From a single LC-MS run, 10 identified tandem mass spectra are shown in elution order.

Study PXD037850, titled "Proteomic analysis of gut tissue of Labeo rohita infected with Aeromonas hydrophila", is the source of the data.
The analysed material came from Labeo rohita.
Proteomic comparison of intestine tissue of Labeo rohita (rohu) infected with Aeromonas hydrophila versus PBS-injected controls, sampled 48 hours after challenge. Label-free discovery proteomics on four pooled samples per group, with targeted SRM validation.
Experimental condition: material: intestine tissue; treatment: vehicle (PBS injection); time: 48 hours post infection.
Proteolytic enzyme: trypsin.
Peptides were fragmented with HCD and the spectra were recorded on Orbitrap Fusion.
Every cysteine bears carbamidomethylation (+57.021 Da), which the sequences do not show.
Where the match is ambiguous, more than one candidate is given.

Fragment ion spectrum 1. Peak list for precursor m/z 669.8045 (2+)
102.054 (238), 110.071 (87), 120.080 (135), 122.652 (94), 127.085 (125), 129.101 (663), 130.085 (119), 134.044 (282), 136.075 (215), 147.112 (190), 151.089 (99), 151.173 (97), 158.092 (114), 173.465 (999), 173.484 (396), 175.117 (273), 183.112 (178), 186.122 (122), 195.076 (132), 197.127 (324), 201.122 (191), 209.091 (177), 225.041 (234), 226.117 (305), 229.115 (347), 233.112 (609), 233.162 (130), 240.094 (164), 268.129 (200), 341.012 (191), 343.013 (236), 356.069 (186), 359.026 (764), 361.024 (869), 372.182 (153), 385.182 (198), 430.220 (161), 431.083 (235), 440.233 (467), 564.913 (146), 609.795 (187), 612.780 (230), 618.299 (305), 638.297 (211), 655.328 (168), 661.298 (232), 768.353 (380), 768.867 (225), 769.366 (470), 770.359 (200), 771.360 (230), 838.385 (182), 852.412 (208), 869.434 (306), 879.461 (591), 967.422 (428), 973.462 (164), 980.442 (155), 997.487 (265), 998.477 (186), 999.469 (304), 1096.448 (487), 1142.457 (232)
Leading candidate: NKEEAENWYR
Certainty: 99%
Close rivals: n/a
Mods: none
Bond coverage: 6 of 9
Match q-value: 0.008
Peaks accounted for: 1096.45 y8, 967.42 y7, 226.12 b2-NH3, 175.12 y1, 102.05 imm. E, 661.30 parent-NH3++, 612.78 y9++, 136.08 imm. Y, 638.30 y4, 838.39 y6, 372.18 b3, 158.09 y1-NH3

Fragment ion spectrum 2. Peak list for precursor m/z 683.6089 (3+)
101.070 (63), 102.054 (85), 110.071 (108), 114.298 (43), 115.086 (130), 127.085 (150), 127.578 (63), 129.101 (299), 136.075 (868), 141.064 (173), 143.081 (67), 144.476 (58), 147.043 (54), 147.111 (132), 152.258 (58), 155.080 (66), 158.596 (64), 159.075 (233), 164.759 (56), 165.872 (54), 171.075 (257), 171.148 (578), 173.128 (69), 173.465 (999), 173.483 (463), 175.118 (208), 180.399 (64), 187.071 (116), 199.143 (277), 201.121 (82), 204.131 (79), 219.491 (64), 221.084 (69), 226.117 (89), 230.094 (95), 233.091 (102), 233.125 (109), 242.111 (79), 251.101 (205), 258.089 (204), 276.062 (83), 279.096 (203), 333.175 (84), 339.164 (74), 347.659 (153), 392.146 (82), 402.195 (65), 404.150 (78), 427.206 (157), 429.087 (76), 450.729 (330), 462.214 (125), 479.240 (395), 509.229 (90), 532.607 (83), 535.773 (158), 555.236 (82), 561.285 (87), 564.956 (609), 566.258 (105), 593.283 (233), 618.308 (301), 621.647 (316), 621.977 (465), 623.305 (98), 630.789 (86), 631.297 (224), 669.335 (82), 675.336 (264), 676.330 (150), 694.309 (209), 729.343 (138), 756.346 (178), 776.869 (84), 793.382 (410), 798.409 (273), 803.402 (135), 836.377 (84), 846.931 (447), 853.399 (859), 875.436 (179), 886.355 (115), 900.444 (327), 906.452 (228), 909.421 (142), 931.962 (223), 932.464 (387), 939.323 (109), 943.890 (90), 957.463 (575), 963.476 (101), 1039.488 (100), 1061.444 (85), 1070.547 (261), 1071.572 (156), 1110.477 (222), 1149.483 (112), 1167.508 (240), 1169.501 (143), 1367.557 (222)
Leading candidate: YDDCKPCPCPYTETSR
Certainty: 90%
Close rivals: n/a
Mods: only the fixed ones
Bond coverage: 7 of 15
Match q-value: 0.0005
Peaks accounted for: 136.08 imm. Y, 853.40 y7, 593.28 y5, 1110.48 y9, 1367.56 y11, 175.12 y1, 251.10 a2, 279.10 b2, 756.35 y6, 427.21 y7++, 939.32 b7, 102.05 imm. E, 836.38 y7-NH3

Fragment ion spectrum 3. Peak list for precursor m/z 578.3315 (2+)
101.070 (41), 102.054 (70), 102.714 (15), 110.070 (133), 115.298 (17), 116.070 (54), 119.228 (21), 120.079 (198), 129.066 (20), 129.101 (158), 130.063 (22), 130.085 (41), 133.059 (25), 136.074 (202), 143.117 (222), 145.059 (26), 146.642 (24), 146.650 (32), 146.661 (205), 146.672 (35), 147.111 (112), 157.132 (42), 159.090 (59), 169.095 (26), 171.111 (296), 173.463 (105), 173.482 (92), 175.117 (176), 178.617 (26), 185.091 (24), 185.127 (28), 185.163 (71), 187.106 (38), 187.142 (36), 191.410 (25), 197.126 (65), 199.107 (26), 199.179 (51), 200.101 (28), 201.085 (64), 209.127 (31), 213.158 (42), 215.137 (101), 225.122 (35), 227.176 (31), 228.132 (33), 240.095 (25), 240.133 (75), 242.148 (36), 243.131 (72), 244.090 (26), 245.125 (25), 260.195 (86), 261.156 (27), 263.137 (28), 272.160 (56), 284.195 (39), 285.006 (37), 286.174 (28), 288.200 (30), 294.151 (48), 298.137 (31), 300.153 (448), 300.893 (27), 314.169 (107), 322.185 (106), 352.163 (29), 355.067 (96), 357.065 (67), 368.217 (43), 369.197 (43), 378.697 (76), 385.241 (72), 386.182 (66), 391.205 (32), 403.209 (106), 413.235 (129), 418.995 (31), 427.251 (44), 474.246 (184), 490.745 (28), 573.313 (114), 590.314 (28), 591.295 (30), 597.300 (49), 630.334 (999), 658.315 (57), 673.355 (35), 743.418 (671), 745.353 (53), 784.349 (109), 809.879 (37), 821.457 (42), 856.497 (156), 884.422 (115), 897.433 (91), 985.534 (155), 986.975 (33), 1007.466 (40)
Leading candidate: VAEILGVAPMR
Certainty: 99%
Close rivals: n/a
Mods: none
Bond coverage: 8 of 10
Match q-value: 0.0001
Peaks accounted for: 630.33 y6, 743.42 y7, 300.15 b3, 171.11 b2, 143.12 a2, 474.25 y4, 175.12 y1, 856.50 y8, 985.53 y9, 413.24 b4, 573.31 y5, 314.17 AEI internal, 403.21 y3, 215.14 EI-CO internal, 385.24 a4, 243.13 EI internal, 102.05 imm. E, 386.18 y3-NH3, 201.09 AE internal, 272.16 a3, 199.18 IL-CO internal, 427.25 AEIL internal, 284.20 ILG internal, 225.12 EI-H2O internal, 228.13 GVA internal, 227.18 IL internal, 169.10 AP internal

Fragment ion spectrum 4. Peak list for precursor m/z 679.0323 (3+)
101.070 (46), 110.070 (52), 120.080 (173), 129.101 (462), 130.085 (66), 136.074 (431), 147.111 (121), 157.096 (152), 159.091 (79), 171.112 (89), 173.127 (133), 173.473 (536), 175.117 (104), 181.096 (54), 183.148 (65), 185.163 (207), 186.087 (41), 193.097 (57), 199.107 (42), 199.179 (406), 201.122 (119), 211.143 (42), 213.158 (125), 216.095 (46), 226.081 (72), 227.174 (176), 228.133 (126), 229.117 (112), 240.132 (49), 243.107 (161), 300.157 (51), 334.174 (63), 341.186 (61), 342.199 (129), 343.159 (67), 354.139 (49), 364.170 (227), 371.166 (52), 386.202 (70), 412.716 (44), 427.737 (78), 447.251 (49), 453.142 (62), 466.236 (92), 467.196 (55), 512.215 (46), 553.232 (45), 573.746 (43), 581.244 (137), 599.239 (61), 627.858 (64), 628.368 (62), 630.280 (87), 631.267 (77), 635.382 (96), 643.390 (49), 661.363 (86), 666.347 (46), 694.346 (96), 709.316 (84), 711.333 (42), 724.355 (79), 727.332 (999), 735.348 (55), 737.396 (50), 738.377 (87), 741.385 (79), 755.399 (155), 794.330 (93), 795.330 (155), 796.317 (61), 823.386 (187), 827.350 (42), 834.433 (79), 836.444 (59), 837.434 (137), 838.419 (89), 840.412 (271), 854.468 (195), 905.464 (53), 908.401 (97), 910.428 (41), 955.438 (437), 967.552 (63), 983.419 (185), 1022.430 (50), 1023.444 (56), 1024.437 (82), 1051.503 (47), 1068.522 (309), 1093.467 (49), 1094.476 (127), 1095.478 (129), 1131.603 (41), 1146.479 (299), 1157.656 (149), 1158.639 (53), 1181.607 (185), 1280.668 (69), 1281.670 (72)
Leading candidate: LINQGASAVILDLPSSDGHK
Certainty: 90%
Close rivals: n/a
Mods: none
Bond coverage: 10 of 19
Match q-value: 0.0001
Peaks accounted for: 727.33 y7, 129.10 y1-H2O, 955.44 y9, 199.18 a2, 1068.52 y10, 840.41 y8, 364.17 y7++, 854.47 b9, 823.39 y8-NH3, 1181.61 y11, 227.17 b2, 755.40 b8, 837.43 b9-NH3, 342.20 ILD internal, 147.11 y1, 738.38 b8-NH3, 630.28 y6, 709.32 y7-H2O, 1281.67 y12 isotope, 1280.67 y12, 130.09 y1-NH3, 967.55 b10, 341.19 y3, 371.17 NQGA internal, 110.07 imm. H, 737.40 b8-H2O, 1051.50 y10-NH3, 666.35 b7-H2O, 216.10 GAS internal, 101.07 imm. Q

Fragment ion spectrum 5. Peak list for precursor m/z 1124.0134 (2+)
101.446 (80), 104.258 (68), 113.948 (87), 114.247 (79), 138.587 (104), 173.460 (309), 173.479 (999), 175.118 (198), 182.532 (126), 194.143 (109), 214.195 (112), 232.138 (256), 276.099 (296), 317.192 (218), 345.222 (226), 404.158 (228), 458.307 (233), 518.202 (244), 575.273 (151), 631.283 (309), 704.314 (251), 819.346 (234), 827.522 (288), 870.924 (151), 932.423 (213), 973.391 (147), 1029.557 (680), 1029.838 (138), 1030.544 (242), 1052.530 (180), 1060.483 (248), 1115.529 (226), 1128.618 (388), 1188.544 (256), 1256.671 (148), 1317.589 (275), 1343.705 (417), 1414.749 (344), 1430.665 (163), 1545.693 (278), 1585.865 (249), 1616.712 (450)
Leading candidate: M[Oxidation]QQNIADLEQQLDEEEAAR
Certainty: 99%
Close rivals: n/a
Mods: oxidation on M1
Bond coverage: 15 of 18
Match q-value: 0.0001
Peaks accounted for: 1616.71 y14, 631.28 b5, 276.10 b2, 1545.69 y13, 1317.59 y11, 1188.54 y10, 704.31 y6, 1060.48 y9, 518.20 b4, 819.35 y7, 404.16 b3, 317.19 y3, 932.42 y8, 175.12 y1, 1430.67 y12, 575.27 y5

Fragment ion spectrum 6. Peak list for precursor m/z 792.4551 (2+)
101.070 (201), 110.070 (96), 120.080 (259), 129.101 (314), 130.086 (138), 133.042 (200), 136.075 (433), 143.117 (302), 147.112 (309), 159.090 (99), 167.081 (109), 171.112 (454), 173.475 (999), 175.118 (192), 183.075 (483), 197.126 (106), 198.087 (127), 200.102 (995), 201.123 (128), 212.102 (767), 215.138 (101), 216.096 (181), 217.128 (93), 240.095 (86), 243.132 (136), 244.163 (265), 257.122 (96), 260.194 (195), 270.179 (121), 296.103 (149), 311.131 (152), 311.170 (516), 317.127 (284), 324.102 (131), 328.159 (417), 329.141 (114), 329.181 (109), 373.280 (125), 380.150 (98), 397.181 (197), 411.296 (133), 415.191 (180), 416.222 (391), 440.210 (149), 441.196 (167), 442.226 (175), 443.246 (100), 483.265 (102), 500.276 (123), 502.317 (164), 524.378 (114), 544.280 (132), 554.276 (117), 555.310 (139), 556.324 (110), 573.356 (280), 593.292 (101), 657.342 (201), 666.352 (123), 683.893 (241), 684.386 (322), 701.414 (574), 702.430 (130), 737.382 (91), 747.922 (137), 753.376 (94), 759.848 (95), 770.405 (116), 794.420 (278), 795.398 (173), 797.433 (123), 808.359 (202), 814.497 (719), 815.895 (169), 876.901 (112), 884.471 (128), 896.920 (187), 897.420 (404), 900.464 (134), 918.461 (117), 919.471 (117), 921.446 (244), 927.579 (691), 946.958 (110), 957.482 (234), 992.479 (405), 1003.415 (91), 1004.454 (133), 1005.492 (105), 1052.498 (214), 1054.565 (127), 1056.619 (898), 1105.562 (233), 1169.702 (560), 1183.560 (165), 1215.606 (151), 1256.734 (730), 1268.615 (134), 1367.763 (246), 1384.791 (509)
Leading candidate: AQQSLELIQAEIIK
Certainty: 99%
Close rivals: n/a
Mods: none
Bond coverage: 12 of 13
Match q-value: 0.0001
Peaks accounted for: 200.10 b2, 1056.62 y9, 1256.73 y11, 814.50 y7, 927.58 y8, 701.41 y6, 1169.70 y10, 311.17 QSL-H2O internal, 1384.79 y12, 183.08 b2-NH3, 328.16 b3, 684.39 y6-NH3, 129.10 y1-H2O, 147.11 y1, 573.36 y5, 1367.76 y12-NH3, 683.89 y12-H2O++, 101.07 imm. Q, 397.18 b4-H2O, 260.19 y2, 216.10 QS internal, 415.19 b4, 442.23 IQAE internal, 502.32 y4, 311.13 b3-NH3, 130.09 y1-NH3, 747.92 y13-H2O++, 243.13 LE internal, 201.12 SL internal, 198.09 QS-H2O internal, 373.28 y3, 770.41 b7, 329.14 QAE internal, 556.32 y5-NH3, 329.18 QSL internal, 215.14 LE-CO internal, 443.25 SLEL internal, 257.12 QQ internal, 753.38 b7-NH3

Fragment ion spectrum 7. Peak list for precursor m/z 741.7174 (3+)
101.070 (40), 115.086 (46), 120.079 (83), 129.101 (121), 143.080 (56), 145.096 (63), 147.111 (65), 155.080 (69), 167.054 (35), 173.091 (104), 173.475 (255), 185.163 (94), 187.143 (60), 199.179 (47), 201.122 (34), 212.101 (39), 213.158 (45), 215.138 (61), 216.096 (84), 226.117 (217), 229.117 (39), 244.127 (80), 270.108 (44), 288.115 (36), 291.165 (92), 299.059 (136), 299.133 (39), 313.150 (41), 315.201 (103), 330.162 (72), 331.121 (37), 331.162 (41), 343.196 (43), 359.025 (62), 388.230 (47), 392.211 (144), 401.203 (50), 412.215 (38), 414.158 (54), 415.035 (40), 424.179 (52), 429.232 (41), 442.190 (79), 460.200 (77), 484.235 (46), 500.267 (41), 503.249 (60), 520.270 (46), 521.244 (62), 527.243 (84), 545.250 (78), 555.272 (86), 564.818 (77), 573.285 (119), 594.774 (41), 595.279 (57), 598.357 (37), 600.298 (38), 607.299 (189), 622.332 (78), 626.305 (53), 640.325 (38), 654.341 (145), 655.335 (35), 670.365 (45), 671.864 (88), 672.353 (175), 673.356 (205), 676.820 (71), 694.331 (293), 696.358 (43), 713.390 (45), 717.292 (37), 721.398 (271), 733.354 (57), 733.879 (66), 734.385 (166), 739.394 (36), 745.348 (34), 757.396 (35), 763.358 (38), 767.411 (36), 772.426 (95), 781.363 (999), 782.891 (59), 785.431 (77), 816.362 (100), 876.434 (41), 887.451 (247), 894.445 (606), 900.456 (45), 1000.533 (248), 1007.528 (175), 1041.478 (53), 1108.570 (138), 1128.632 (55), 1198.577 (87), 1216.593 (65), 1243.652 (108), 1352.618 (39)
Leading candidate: ATASELVIDSQTLISSSQTGSK
Certainty: 99%
Close rivals: n/a
Mods: none
Bond coverage: 18 of 21
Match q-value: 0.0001
Peaks accounted for: 781.36 y8, 894.45 y9, 694.33 y7, 226.12 b3-H2O, 607.30 y6, 672.35 b7, 1007.53 y10, 654.34 b7-H2O, 392.21 y4, 1108.57 y11, 129.10 y1-H2O, 573.29 b6, 173.09 b2, 185.16 LV-CO internal, 291.17 y3, 1198.58 b12-H2O, 555.27 b6-H2O, 216.10 SQ internal, 244.13 b3, 442.19 b5-H2O, 460.20 b5, 785.43 b8, 330.16 SEL internal, 155.08 b2-H2O, 147.11 y1, 1216.59 b12, 145.10 a2, 215.14 TL internal, 187.14 TL-CO internal, 401.20 ASEL internal, 520.27 y5, 900.46 b9, 213.16 LV internal, 270.11 ASE-H2O internal, 343.20 QTL internal, 313.15 b4-H2O, 429.23 SELV internal, 876.43 y9-H2O, 331.16 b4, 101.07 imm. Q, 229.12 ID internal, 763.36 y8-H2O, 331.12 DSQ internal, 288.12 ASE internal, 201.12 IS internal

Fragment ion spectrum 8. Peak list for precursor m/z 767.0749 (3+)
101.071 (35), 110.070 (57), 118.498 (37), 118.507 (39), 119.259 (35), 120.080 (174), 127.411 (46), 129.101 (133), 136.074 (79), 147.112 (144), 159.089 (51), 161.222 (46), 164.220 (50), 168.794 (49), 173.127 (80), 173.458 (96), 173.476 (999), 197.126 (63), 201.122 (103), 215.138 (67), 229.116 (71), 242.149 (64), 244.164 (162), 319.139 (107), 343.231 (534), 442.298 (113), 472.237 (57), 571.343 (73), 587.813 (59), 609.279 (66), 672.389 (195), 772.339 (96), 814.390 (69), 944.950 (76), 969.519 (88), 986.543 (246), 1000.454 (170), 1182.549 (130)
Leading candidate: DKIDGNELDLSLSNLTEVPVK
Certainty: 90%
Close rivals: n/a
Mods: none
Bond coverage: 9 of 20
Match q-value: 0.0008
Peaks accounted for: 343.23 y3, 986.54 y9, 672.39 y6, 1000.45 b9, 147.11 y1, 129.10 y1-H2O, 1182.55 b11-H2O, 442.30 y4, 772.34 b7, 969.52 y9-NH3, 571.34 y5, 472.24 b4

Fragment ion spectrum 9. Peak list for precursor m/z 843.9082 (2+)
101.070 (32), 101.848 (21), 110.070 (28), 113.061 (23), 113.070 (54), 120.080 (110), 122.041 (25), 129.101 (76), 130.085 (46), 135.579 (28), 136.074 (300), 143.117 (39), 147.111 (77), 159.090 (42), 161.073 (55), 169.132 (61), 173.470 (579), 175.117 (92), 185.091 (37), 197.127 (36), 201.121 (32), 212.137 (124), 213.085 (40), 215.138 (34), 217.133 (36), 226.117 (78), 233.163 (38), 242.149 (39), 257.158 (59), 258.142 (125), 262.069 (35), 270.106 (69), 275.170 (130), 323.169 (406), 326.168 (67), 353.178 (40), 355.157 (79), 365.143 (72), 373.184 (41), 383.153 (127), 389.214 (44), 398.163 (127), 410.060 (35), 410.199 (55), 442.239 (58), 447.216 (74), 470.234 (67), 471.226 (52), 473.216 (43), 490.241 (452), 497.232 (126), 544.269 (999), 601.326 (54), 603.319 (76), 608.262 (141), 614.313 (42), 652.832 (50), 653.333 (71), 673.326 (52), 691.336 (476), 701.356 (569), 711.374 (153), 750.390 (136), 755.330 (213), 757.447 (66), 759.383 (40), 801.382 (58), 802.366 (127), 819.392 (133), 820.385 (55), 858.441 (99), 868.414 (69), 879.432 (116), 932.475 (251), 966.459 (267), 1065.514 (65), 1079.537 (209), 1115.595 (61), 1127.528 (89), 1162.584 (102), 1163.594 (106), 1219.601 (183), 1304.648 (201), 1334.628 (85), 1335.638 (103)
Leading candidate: [Gln->pyro-Glu]-QSSPPQFLQFPGDQK
Certainty: 99%
Close rivals: n/a
Mods: cyclisation to pyroglutamate on the N-terminus
Bond coverage: 10 of 14
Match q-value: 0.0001
Peaks accounted for: 544.27 y5, 701.36 y12++, 691.34 y6, 323.17 PPQ internal, 932.48 y8, 755.33 b7, 1079.54 y9, 1304.65 y11, 711.37 PPQFLQ internal, 608.26 b6, 819.39 y7, 275.17 y2, 802.37 y7-NH3, 383.15 b4, 398.16 PGDQ internal, 258.14 y2-NH3, 120.08 imm. F, 355.16 a4, 226.12 PQ internal, 147.11 y1, 129.10 y1-H2O, 447.22 y4, 365.14 b4-H2O, 653.33 y11++ isotope, 868.41 b8, 270.11 PGD internal, 470.23 PPQF internal, 257.16 y2-H2O, 801.38 y7-H2O, 410.20 y7++, 673.33 y6-H2O, 652.83 y11++, 130.09 y1-NH3, 389.21 QFL internal, 373.18 PQF internal, 242.15 LQ internal, 185.09 SP internal, 101.07 imm. Q

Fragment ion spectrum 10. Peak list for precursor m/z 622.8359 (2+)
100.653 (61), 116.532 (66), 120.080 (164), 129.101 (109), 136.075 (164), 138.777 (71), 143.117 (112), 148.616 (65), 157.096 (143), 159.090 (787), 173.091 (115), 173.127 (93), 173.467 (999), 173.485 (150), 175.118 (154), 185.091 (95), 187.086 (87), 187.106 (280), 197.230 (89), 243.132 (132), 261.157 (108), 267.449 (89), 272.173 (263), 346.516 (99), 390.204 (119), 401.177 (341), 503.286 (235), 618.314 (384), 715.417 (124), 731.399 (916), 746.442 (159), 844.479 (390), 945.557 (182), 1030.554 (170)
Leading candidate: DVWIIDLSQR
Certainty: 99%
Close rivals: n/a
Mods: none
Bond coverage: 7 of 9
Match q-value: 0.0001
Peaks accounted for: 731.40 y6, 159.09 imm. W, 844.48 y7, 618.31 y5, 401.18 b3, 187.11 a2, 503.29 y4, 1030.55 y8, 175.12 y1, 390.20 y3